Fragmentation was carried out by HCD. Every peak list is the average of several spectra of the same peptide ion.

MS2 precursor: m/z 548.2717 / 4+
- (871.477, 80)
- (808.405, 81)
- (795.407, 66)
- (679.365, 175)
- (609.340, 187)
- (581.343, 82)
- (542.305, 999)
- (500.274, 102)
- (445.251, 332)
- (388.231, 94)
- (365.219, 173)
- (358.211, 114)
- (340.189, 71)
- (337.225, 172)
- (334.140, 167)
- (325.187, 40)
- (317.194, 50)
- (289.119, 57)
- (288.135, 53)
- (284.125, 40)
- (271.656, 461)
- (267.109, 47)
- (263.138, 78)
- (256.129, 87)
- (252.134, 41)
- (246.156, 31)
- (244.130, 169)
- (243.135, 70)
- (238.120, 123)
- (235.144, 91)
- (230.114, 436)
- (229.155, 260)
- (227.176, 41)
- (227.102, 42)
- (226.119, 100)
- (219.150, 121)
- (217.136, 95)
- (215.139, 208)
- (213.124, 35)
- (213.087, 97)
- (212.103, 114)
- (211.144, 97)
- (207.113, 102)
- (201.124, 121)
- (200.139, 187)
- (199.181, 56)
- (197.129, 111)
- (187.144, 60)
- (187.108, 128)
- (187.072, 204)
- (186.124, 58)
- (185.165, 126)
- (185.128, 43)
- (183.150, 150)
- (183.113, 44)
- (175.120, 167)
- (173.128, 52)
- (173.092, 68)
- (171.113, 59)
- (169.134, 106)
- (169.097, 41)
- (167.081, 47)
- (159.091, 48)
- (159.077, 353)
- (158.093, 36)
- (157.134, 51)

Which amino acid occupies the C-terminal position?
The residue is arginine (R).

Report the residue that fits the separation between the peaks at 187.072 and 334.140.
Gap of 147.068 observed, consistent with residue mass 147.068 for phenylalanine (F).

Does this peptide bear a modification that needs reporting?
Yes, this peptide has oxidation on M13.

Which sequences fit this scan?
DAFVGPTLIAYSM(+15.99)EHPGAAAR (almost certain)

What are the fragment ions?
175.120 y1 | 246.156 y2 | 317.194 y3 | 388.231 y4 | 445.251 y5 | 542.305 y6 | 271.656 y6^2 | 679.365 y7 | 340.189 y7^2 | 808.405 y8 | 187.072 b2 | 334.140 b3 | 158.093 y1-NH3 | 159.077 a2 | 226.119 internal-PGA | 238.120 internal-GPT-H2O | 256.129 internal-GPT

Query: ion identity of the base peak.
mz=542.305; ion=y6; description=the last 6 residues (PGAAAR), charge 1+

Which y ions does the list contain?
y1, y2, y3, y4, y5, y6, y7 and y8.